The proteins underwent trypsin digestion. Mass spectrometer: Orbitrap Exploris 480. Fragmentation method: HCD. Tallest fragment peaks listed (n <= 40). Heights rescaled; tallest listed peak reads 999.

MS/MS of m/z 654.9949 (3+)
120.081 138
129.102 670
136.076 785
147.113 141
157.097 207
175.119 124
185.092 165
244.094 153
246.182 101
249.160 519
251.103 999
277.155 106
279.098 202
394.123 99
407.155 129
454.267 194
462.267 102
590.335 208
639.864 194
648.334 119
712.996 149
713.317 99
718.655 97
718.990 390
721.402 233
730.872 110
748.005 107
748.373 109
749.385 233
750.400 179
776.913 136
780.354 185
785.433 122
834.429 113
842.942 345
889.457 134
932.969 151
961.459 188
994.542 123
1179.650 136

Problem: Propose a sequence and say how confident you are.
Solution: DYDQYVGKNMEFKVVK 99%

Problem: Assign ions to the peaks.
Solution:
120.081: imm. F
129.102: y1-H2O+
136.076: imm. Y
147.113: y1+
157.097: internal-VG
244.094: internal-DQ
246.182: y2+
251.103: a2+
279.098: b2+
394.123: b3+
407.155: internal-YDQ
590.335: y10++
639.864: y11++
721.402: y12++
776.913: y13-NH3++
785.433: y13++
834.429: y14-NH3++
842.942: y14++
994.542: y8+
1179.650: y10+